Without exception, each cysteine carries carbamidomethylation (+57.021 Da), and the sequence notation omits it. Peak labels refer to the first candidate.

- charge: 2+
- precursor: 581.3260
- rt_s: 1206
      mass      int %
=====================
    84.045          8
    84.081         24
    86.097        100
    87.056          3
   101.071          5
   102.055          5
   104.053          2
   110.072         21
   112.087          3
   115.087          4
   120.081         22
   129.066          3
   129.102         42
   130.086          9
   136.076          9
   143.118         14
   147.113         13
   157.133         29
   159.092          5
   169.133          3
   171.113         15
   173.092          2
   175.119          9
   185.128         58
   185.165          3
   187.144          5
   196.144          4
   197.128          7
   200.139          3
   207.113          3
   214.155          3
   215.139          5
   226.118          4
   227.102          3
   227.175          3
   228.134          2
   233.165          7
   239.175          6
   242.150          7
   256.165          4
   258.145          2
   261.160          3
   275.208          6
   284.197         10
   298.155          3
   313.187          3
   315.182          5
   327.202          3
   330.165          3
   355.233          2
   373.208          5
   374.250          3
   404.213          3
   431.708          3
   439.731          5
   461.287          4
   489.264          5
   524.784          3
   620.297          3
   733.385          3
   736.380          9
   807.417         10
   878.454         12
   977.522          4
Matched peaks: 147.113: y1 +K | 275.208: y2 +K | 461.287: y3 +W | 736.380: y6 +GSM | 807.417: y7 +A | 404.213: y7++ | 878.454: y8 +A | 439.731: y8++ | 977.522: y9 +V | 489.264: y9++ | 524.784: y10++ +A | 185.128: b2 +IA | 284.197: b3 +V | 355.233: b4 +A | 129.102: y1-H2O | 130.086: y1-NH3 | 157.133: a2 | 101.071: internal AG-CO | 129.066: internal AG | 143.118: internal AV-CO | 171.113: internal AV | 242.150: internal AVA | 313.187: internal AVAA | 315.182: internal WK | 84.081: immonium K-NH3 | 86.097: immonium L/I | 104.053: immonium M | 159.092: immonium W
Leading candidate: IAVAAGSMWKK
Probability correct: 0.99
Could also be: none found
PTMs: none
Molecular formula: C53H88N14O13S
Cleavages seen: 8 of 10
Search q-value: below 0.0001
Taxon: Aliivibrio salmonicida
Observed mass: 1160.637 Da

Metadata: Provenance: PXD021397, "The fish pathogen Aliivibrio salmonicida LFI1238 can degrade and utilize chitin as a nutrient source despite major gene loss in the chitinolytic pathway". Sample organism: Aliivibrio salmonicida LFI1238. The protease used was trypsin. The measurements used Q Exactive as the mass spectrometer and HCD for fragmentation.